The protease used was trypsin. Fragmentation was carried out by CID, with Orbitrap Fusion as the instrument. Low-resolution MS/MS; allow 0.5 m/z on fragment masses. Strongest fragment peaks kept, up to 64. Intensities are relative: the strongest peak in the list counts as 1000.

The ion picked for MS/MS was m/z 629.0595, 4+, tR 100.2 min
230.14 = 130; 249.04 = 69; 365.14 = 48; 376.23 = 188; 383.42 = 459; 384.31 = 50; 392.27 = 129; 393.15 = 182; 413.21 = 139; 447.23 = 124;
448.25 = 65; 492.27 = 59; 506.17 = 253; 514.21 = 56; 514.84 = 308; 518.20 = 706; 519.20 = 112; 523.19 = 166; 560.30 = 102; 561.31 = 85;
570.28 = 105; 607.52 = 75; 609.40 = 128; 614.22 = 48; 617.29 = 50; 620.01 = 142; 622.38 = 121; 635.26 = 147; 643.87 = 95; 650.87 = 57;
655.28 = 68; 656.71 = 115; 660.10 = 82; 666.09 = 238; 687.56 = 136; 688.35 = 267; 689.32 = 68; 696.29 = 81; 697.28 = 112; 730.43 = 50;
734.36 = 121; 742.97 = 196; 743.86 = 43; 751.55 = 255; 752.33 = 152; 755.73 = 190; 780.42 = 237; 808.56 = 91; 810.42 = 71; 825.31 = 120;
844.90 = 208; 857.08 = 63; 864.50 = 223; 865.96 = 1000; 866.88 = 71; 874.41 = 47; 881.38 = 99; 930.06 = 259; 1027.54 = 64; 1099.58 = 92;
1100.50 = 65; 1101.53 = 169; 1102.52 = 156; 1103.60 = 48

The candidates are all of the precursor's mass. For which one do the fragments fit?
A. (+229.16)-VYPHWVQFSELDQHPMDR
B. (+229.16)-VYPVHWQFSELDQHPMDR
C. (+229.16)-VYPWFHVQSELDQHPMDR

B; (+229.16)-VYPVHWQFSELDQHPMDR. Number of matched b and y ions: 15 for A, 20 for B and 15 for C.

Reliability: 0.99
Identified fragments: {"y4": 518.20, "y5": 655.28, "y6++": 392.27, "y10++": 614.22, "y13++": 844.90, "y14+++": 609.40, "b2": 492.27, "b4": 688.35, "b5": 825.31, "b5++": 413.21, "b7++": 570.28, "b8++": 643.87, "b9++": 687.56, "b11++": 808.56, "b12++": 865.96, "b13++": 930.06, "y7-NH3": 881.38, "b12-H2O++": 857.08, "y8++ or b6++": 506.17, "b10-H2O++ or y12-H2O++": 742.97, "y4 M+1": 519.20, "b4 M+1": 689.32}